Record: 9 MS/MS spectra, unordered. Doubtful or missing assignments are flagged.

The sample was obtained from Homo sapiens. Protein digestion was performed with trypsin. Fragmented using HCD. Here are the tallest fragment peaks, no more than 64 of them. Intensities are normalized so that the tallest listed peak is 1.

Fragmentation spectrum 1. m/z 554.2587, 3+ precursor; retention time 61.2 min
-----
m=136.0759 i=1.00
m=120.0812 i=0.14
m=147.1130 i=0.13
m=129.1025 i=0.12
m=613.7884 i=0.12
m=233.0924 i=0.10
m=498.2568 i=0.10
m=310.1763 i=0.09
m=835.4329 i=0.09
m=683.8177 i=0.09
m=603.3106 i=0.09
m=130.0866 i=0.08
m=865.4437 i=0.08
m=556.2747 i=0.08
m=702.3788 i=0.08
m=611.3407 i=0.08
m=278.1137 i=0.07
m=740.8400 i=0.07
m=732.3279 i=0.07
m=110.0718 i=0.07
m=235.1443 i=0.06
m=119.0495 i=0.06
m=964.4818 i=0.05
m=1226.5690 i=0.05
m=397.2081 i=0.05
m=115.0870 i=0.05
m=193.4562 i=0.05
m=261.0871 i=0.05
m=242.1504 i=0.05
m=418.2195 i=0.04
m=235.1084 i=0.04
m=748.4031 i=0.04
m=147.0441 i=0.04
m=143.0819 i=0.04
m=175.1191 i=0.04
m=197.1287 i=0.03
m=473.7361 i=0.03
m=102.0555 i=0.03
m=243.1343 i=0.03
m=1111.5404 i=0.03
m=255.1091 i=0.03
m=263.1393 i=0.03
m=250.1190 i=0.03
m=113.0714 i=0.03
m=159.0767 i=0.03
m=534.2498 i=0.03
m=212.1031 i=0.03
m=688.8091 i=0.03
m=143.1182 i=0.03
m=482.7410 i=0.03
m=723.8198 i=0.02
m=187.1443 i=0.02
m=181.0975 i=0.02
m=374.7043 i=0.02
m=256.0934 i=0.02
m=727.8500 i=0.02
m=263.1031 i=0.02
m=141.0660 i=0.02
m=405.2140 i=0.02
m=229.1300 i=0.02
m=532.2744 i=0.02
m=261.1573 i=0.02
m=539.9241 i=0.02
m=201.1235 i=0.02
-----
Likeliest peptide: YNR[+0.9840]DFESHITSYK (95%); YN[+0.9840]RDFESHITSYK (5%)
Backbone bonds with an ion: 11 of 12
Fragment ions for the first candidate: Imm-E at 102.06, Imm-H at 110.07, Imm-F at 120.08, y1-H2O at 129.10, y1-NH3 at 130.09, Imm-Y at 136.08, y1 at 147.11, int. DF-CO at 235.11, a2 at 250.12, b2-NH3 at 261.09, int. DF at 263.10, b2 at 278.11, y2 at 310.18, y6++ at 374.70, y3 at 397.21, y7++ at 418.22, y8-H2O++ at 473.74, y8++ at 482.74, y4 at 498.26, y9++ at 556.27, y5 at 611.34, y10++ at 613.79, y11-NH3++ at 683.82, y12-NH3++ at 740.84, y6 at 748.40, y7 at 835.43, y8 at 964.48, y9 at 1111.54, y10 at 1226.57

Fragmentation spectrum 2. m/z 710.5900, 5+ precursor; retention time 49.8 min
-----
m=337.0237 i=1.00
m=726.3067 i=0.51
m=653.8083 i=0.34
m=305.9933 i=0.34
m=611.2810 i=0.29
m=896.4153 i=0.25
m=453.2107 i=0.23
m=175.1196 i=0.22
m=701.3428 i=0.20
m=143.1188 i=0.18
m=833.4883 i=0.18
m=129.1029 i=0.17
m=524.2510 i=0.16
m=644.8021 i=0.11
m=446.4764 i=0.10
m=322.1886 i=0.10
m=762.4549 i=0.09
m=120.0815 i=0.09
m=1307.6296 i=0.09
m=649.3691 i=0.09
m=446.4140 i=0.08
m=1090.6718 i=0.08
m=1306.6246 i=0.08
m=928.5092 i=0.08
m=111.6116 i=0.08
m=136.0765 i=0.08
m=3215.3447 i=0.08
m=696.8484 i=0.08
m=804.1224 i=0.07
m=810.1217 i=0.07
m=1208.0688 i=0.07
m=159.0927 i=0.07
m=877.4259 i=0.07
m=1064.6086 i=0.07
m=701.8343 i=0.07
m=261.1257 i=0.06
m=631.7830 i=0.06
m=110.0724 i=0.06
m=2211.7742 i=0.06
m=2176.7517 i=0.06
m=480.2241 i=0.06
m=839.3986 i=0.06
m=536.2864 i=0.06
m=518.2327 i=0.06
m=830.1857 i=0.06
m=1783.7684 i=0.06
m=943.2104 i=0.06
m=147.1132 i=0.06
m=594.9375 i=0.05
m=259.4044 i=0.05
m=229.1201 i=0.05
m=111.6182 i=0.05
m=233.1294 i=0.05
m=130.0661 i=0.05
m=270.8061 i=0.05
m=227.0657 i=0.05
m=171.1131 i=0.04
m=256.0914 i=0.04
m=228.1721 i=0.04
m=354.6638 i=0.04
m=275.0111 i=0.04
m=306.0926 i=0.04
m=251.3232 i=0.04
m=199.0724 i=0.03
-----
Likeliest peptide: VKVEHVVSVLEKKYPYVEVNSILGIDSAYDR (90%)
Backbone bonds with an ion: 9 of 30
Fragment ions: Imm-H at 110.07, Imm-Y at 136.08, y1 at 175.12, b2 at 228.17, y3 at 453.21, y4 at 524.25, y5 at 611.28, y6 at 726.31, y7 at 839.40, y8 at 896.42, b10 at 1090.67, y12-NH3 at 1306.62, y12-NH3 M+1 at 1307.63

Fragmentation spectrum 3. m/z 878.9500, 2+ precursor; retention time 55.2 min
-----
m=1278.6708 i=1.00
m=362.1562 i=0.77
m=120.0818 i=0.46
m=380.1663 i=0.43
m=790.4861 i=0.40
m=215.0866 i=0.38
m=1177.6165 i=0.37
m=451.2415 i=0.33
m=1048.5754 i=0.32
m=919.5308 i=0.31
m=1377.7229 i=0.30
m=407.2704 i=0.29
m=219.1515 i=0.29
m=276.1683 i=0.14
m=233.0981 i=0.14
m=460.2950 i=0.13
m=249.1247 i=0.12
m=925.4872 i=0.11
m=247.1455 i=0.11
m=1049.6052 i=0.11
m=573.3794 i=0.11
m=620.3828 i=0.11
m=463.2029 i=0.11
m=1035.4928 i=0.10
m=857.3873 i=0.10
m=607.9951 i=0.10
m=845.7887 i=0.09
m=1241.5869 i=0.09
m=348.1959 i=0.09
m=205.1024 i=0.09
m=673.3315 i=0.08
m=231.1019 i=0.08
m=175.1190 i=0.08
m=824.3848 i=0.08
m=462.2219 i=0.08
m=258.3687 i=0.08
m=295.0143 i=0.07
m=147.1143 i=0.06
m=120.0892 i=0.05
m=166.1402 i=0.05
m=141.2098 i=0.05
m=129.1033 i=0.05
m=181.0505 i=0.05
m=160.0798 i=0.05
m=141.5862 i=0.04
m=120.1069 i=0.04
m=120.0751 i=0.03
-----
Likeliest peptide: MTFVTEEEGINVFLK (99%)
Backbone bonds with an ion: 10 of 14
Fragment ions: Imm-F at 120.08, y1-H2O at 129.10, y1 at 147.11, a2 at 205.10, b2-H2O at 215.09, int. FV-CO at 219.15, b2 at 233.10, int. FV at 247.15, int. TF at 249.12, int. TFV at 348.20, b3-H2O at 362.16, b3 at 380.17, y3 at 407.27, y5 at 620.38, y7 at 790.49, y8 at 919.53, y9 at 1048.58, y10 at 1177.62, y11 at 1278.67, y12 at 1377.72

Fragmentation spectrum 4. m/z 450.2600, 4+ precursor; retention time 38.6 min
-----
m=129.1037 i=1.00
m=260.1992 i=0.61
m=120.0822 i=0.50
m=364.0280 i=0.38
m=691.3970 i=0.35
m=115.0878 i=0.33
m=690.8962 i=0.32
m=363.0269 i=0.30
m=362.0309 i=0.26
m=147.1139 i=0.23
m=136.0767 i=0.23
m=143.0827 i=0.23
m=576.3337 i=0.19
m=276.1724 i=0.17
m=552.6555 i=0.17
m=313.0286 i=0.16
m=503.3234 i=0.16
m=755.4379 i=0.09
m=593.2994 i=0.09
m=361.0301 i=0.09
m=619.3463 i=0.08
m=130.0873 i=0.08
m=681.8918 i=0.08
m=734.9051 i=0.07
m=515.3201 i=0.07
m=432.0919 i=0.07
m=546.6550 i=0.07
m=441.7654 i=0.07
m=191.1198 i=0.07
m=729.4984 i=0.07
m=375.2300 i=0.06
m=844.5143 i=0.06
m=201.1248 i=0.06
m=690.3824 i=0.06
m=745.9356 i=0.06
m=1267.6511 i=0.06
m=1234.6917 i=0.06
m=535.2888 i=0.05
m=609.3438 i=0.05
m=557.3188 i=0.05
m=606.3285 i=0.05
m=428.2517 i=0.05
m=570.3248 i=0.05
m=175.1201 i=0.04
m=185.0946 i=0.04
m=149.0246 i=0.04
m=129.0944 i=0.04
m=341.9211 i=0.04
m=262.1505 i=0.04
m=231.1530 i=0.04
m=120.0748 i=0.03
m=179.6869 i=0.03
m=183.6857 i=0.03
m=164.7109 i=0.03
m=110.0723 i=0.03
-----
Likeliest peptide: AAFKTSYGKDLIKDLK (99%)
Backbone bonds with an ion: 11 of 15
Fragment ions: a2 at 115.09, Imm-F at 120.08, y1-H2O at 129.10, y1-NH3 at 130.09, Imm-Y at 136.08, b2 at 143.08, y1 at 147.11, y2 at 260.20, int. FK at 276.17, y3 at 375.23, y4 at 503.32, y9++ at 515.32, y14+++ at 552.66, y15+++ at 576.33, b6 at 606.33, y12-H2O++ at 681.89, y12++ at 690.90, y12++ M+1 at 691.40, y6 at 729.50, y13-H2O++ at 745.94, y7 at 844.51

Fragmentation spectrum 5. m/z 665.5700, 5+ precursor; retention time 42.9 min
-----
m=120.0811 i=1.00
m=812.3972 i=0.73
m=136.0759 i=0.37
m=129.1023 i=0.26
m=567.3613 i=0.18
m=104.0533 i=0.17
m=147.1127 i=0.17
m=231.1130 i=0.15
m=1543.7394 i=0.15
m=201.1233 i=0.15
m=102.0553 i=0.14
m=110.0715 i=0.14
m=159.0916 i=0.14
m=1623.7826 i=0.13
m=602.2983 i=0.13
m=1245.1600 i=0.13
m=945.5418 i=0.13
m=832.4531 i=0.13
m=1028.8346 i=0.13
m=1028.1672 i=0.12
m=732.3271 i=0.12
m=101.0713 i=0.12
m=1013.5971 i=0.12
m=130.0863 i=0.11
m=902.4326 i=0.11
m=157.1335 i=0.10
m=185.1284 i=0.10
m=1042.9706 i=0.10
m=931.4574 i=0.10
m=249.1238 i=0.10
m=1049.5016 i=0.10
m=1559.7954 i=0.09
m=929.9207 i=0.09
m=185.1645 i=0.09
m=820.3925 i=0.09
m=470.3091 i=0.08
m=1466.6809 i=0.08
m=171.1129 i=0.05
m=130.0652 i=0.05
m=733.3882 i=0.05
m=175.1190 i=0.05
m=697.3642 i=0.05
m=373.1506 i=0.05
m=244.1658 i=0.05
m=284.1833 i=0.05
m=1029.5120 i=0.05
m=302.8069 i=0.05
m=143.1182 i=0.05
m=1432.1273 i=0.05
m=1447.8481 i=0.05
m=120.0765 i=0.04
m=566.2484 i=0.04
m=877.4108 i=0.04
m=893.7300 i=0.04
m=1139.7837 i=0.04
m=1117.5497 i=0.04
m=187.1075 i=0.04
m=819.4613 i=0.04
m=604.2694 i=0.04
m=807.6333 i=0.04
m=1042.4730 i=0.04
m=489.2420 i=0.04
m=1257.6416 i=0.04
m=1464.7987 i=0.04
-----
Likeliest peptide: QLYNVEATSYALLALLQLKDFDFVPPVVR via the M+1 peak (55%)
Fragment ions: a1 at 101.07, Imm-E at 102.06, Imm-F at 120.08, Imm-Y at 136.08, y1 at 175.12, y5++ at 284.18, y4 at 470.31, y5 at 567.36, b8-NH3 at 902.43

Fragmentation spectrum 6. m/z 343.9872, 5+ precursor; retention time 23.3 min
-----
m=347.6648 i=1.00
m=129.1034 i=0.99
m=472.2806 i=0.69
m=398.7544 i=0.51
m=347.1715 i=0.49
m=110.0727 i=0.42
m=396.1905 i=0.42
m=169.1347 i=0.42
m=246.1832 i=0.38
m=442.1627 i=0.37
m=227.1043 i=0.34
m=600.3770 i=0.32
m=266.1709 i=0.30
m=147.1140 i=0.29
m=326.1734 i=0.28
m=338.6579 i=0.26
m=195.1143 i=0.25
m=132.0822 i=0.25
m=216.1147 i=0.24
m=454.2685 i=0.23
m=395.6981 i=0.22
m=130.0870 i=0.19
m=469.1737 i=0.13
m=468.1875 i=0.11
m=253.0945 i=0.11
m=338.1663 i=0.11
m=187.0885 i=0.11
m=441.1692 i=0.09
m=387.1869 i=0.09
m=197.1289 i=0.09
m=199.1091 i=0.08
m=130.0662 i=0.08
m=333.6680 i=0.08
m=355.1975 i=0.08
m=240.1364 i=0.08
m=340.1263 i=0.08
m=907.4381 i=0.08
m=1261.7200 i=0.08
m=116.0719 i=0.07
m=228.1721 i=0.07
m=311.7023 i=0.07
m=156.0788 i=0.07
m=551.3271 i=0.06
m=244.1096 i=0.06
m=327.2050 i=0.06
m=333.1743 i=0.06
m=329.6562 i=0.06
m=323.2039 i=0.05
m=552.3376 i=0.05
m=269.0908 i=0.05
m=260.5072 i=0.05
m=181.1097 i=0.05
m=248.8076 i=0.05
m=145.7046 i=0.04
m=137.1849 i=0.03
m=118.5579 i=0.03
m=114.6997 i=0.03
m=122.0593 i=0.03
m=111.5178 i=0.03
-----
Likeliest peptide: HN[+0.9840]SEKPPEPVKPEVK (99%)
Backbone bonds with an ion: 10 of 14
Fragment ions: Imm-H at 110.07, y1-H2O at 129.10, y1-NH3 at 130.09, y1 at 147.11, int. PV-CO at 169.13, int. PP at 195.11, int. PV at 197.13, int. PE-CO at 199.11, int. PE at 227.10, y2-H2O at 228.17, y2 at 246.18, b2 at 253.09, y7+++ at 266.17, int. EPV at 326.17, b6-H2O++ at 338.66, b3 at 340.13, b6++ at 347.66, int. EKP at 355.20, b7-H2O++ at 387.19, b7++ at 396.19, y7++ at 398.75, y4-H2O at 454.27, b4 at 469.17, y4 at 472.28, y10-H2O++ at 551.33, y5 at 600.38

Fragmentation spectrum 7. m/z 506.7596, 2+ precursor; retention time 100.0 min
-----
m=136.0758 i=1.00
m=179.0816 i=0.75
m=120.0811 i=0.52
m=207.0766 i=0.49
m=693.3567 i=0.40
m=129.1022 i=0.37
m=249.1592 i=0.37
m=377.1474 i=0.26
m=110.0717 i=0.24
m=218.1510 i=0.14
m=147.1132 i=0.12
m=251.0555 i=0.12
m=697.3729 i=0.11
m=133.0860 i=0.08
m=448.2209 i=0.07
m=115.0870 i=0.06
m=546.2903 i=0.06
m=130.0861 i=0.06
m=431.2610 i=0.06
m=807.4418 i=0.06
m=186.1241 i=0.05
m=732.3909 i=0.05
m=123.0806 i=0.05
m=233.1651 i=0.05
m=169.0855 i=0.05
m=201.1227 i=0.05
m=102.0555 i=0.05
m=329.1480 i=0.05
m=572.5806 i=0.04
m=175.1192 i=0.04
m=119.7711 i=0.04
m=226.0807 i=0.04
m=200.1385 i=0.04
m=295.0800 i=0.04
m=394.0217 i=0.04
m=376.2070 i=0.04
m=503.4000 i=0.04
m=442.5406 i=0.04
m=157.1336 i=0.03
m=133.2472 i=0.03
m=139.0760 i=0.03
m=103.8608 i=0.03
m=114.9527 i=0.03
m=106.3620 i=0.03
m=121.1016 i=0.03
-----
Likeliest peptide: [+43.0058]-YIFDNVAK (99%)
Backbone bonds with an ion: 6 of 7
Fragment ions: Imm-F at 120.08, y1-H2O at 129.10, y1-NH3 at 130.09, Imm-Y at 136.08, y1 at 147.11, a1 at 179.08, y2-H2O at 200.14, y2-NH3 at 201.12, b1 at 207.08, y2 at 218.15, int. DNV at 329.15, int. FDN at 377.15, y4 at 431.26, y5 at 546.29, y6 at 693.36

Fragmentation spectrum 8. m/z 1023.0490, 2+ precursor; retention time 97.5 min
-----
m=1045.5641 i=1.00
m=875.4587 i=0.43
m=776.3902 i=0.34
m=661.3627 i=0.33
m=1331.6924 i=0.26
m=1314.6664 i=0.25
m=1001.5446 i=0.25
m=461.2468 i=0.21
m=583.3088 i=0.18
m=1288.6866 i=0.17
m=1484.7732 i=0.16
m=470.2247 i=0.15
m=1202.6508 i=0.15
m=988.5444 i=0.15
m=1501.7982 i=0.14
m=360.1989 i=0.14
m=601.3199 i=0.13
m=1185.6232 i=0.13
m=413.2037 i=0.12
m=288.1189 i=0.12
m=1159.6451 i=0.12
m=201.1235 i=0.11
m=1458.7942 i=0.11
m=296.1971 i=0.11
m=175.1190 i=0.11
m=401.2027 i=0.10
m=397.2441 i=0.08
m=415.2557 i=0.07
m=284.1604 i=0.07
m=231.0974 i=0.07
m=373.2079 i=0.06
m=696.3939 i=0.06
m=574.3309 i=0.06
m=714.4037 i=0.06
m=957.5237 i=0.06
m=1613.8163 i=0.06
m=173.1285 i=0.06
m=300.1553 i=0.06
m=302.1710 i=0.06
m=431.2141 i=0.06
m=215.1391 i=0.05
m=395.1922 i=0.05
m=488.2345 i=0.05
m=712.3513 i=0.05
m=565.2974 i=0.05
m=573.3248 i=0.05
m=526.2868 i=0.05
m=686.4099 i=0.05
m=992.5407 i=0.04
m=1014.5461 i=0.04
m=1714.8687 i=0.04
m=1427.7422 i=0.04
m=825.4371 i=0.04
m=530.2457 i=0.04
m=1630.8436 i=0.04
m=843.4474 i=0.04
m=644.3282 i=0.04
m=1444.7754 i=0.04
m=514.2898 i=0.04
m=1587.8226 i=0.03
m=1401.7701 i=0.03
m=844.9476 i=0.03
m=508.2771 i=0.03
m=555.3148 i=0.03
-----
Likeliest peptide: ISITEGIER[+0.9840]GIVDSITGQR (99%)
Backbone bonds with an ion: 15 of 18
Fragment ions: a2 at 173.13, y1 at 175.12, b2 at 201.12, int. IT at 215.14, int. TE at 231.10, int. SIT-H2O at 284.16, int. TEG at 288.12, b3-H2O at 296.20, int. EGI at 300.16, int. SIT at 302.17, y3 at 360.20, b4-H2O at 397.24, int. ITEG at 401.20, b4 at 415.26, int. SITE at 431.21, y4 at 461.25, b5-H2O at 526.29, a6 at 573.32, y5 at 574.33, b6-H2O at 583.31, b6 at 601.32, y6 at 661.36, a7 at 686.41, b7-H2O at 696.39, b7 at 714.40, y7 at 776.39, b8-H2O at 825.44, b8 at 843.45, y8 at 875.46, y9 at 988.54, y10 at 1045.56, y11-NH3 at 1185.62, y11 at 1202.65, y12-NH3 at 1314.67, y12 at 1331.69, y13-NH3 at 1427.74, y13 at 1444.78, y14-NH3 at 1484.77, y14 at 1501.80, y15-NH3 at 1613.82, y15 at 1630.84, y16-NH3 at 1714.87

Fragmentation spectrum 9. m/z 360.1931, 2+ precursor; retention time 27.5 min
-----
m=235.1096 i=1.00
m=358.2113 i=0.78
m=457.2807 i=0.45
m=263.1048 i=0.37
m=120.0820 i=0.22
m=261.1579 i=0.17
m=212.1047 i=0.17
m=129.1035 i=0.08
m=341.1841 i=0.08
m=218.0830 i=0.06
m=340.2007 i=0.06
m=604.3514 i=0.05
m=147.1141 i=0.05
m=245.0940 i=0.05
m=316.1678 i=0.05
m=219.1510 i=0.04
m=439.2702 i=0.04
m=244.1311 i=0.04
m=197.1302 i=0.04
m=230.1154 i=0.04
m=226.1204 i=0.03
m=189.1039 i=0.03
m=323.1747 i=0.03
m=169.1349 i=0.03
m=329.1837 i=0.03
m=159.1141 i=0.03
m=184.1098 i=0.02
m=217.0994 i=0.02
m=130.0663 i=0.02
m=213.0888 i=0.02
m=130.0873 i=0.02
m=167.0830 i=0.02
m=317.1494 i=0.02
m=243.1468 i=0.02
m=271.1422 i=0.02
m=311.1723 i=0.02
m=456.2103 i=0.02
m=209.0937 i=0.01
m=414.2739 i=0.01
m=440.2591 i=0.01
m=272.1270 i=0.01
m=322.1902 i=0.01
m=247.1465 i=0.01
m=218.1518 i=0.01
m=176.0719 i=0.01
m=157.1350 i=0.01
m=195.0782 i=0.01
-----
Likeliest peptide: N[+0.9840]FVPNK (99%)
Backbone bonds with an ion: 5 of 5
Fragment ions: Imm-F at 120.08, y1-H2O at 129.10, y1-NH3 at 130.09, y1 at 147.11, int. VP-CO at 169.13, int. PN-CO at 184.11, int. VP at 197.13, int. PN at 212.10, int. FV-CO at 219.15, a2 at 235.11, y2-H2O at 243.15, y2-NH3 at 244.13, b2-H2O at 245.09, int. FV at 247.15, y2 at 261.16, b2 at 263.10, int. VPN at 311.17, y3-H2O at 340.20, y3-NH3 at 341.18, y3 at 358.21, y4-H2O at 439.27, y4 at 457.28, y5 at 604.35